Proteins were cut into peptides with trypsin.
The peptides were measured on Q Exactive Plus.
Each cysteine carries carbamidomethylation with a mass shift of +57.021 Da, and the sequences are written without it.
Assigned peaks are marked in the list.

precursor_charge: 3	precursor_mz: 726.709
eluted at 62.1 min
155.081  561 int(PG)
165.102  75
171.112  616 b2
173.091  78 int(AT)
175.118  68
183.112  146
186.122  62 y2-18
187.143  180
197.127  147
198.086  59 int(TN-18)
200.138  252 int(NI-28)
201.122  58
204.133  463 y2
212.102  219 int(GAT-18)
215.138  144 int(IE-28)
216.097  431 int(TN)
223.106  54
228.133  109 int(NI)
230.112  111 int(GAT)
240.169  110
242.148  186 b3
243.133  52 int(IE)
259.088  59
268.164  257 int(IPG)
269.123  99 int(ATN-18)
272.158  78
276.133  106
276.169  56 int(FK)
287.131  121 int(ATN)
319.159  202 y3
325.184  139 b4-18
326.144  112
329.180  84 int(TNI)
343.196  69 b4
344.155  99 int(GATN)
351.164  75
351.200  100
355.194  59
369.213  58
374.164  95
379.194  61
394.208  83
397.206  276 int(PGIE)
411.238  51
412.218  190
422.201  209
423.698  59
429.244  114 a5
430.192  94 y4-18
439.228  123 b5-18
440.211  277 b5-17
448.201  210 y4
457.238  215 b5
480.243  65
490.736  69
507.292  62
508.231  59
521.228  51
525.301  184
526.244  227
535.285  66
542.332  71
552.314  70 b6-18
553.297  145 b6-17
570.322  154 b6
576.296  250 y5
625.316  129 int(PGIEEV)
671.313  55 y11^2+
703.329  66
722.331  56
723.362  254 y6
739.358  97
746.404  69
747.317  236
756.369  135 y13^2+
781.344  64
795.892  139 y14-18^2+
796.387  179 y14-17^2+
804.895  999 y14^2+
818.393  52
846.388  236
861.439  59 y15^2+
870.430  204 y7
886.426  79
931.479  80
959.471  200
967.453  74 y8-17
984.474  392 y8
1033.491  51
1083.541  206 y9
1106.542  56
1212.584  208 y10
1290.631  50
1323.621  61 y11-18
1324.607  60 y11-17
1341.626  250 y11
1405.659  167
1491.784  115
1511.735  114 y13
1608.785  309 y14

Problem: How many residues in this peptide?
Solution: Peptide length = 20 residues.

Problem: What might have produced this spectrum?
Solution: LGATNIPGIEEVNFFKEDGK (confident)

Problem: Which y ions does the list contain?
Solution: y2, y3, y4, y5, y6, y7, y8, y9, y10, y11, y13, y14 and y15.

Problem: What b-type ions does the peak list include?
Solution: b2, b3, b4, b5 and b6.

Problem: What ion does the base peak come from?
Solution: m/z 804.895 is identified as y14^2+, representing the last 14 residues (PGIEEVNFFKEDGK), charge 2+.

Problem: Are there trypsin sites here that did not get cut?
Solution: After K16; 1 in total.